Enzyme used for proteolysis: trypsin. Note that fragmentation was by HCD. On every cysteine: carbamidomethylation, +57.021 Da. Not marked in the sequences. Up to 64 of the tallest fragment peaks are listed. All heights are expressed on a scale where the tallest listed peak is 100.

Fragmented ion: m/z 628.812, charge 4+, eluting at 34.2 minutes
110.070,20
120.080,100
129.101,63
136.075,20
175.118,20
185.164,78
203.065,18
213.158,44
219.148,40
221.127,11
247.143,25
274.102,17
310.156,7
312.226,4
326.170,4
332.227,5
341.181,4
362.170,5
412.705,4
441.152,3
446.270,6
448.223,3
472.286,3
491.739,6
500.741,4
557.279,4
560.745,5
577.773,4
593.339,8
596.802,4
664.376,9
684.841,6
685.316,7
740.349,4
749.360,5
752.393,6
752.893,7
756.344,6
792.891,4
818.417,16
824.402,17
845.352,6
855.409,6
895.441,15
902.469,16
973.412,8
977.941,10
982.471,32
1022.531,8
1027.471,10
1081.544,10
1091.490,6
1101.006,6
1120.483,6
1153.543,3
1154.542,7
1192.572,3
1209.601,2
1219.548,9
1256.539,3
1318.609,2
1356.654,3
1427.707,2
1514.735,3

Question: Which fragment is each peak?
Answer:
332.227 → y3+
446.270 → y4+
593.339 → y5+
664.376 → y6+
824.402 → y7+
412.705 → y7++
895.441 → y8+
448.223 → y8++
982.471 → y9+
491.739 → y9++
1081.544 → y10+
1209.601 → y11+
1356.654 → y12+
1427.707 → y13+
1514.735 → y14+
977.941 → y18++
1027.471 → y19++
685.316 → y19+++
1101.006 → y20++
213.158 → b2+
312.226 → b3+
129.101 → y1-H2O+
1192.572 → y11-NH3+
749.360 → y14-NH3++
185.164 → a2+
219.148 → internal VF-CO
247.143 → internal VF
362.170 → internal FVD
441.152 → internal DMGH
110.070 → H immonium
120.080 → F immonium

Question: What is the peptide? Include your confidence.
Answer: IVVFVDMGHSAFQVSACAFNKGK
Posterior probability: 99%
Alternative assignments: none close

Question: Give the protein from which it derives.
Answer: Heat shock protein 105 kDa (HSPH1, Q92598), residues 197 to 219.

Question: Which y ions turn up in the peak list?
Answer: y3, y4, y5, y6, y7, y8, y9, y10, y11, y12, y13, y14, y18, y19 and y20.

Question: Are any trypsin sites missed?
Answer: Cleavage did not occur after K21; the total is 1.